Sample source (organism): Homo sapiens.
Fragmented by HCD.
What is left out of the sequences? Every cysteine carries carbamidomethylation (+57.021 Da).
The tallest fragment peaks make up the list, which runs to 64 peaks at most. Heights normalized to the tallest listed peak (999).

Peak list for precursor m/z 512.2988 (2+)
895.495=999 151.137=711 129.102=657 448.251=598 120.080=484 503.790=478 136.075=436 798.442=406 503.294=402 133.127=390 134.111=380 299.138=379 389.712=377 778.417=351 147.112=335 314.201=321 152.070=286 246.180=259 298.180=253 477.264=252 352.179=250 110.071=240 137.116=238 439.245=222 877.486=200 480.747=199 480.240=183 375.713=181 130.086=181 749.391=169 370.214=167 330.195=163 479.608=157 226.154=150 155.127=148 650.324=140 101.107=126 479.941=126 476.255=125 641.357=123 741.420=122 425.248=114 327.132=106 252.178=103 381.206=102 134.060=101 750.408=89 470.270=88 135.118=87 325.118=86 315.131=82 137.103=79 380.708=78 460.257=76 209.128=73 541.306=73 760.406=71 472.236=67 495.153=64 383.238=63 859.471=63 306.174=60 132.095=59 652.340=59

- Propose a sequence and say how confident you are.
    KPGSLASHVK	0.99

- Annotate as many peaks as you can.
  147.112 = y1; 246.180 = y2; 383.238 = y3; 470.270 = y4; 541.306 = y5; 741.420 = y7; 798.442 = y8; 895.495 = y9; 448.251 = y9++; 226.154 = b2; 641.357 = b7; 778.417 = b8; 389.712 = b8++; 877.486 = b9; 439.245 = b9++; 129.102 = y1-H2O; 130.086 = y1-NH3; 209.128 = b2-NH3; 760.406 = b8-H2O; 380.708 = b8-H2O++; 859.471 = b9-H2O; 101.107 = a1; 503.294 = p-H2O++; 503.790 = p-NH3++; 110.071 = imm. H

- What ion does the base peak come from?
  That's y9 at m/z 895.495, in other words the last 9 residues (PGSLASHVK), charge 1+.

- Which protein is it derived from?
  Cyclin-dependent kinase 1 (CDK1, P06493), residues 245 to 254.

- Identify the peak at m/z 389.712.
  That's b8++ at m/z 389.712, in other words the first 8 residues (KPGSLASH), charge 2+.

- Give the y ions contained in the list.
  y1, y2, y3, y4, y5, y7, y8 and y9.